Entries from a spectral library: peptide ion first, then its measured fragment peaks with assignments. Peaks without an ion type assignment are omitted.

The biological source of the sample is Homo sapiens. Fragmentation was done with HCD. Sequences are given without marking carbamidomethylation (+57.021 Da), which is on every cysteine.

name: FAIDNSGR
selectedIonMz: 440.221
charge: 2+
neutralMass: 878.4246
mz: [112.088,120.082,157.135,158.093,175.120,185.130,191.119,201.125,215.115,219.114,229.119,230.079,232.142,302.147,319.175,415.209,416.191,433.218,530.234,531.220,548.246,643.318,644.303,661.330,732.368]
i: [1,100,4,5,10,1,34,2,1,18,3,2,2,2,5,2,8,49,2,4,46,1,3,46,20]
label: ["immonium R-NH3","immonium F","int. AI-CO","y1-NH3","y1","int. AI","a2","int. ID-CO","y2-NH3","b2","int. ID","int. DN","y2","y3-NH3","y3","y4-H2O","y4-NH3","y4","y5-H2O","y5-NH3","y5","y6-H2O","y6-NH3","y6","y7"]
Estimated confidence: 0.99

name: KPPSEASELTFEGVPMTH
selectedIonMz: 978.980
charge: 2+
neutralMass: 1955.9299
mz: [110.072,120.082,156.078,201.106,208.145,226.156,229.101,239.115,249.125,257.126,277.121,305.199,330.150,334.142,385.173,388.168,411.190,467.210,482.228,485.221,539.286,584.290,610.322,641.313,678.329,687.333,697.351,770.356,826.397,866.397,905.926,906.425,914.931,917.427,939.484,969.975,1018.470,1022.527,1040.538,1131.555,1187.604,1298.636,1316.650,1347.618,1373.664,1418.682,1444.742,1454.719,1455.714,1472.736,1634.753,1700.820,1731.803,1801.896]
i: [9,8,31,1,2,9,4,7,1,26,3,1,10,3,1,3,3,8,3,100,3,2,3,9,1,3,1,3,6,1,2,4,28,4,6,11,5,5,6,3,4,1,10,3,7,3,5,4,5,50,1,4,11,4]
label: ["immonium H","immonium F","y1","int. PM-CO","b2-H2O","b2","int. PM","y2-H2O","int. TF","y2","int. FE","b3-H2O","int. PMT","int. FEG","int. PSEA","y3","int. PPSE","y4-H2O","int. PPSEA","y4","b5","y5","b6","y6","b13-H2O++","b13++","b7","y7","b8","y16++","y17-H2O++","y17-H2O++ 13C","y17++","y8","b9","precursor-H2O++","y9","b10-H2O","b10","y10","b11","b12-H2O","b12","y12","b13","y13","a14","b14-H2O","b14-NH3","b14","y15","b16","y16","b17"]
Estimated confidence: 0.99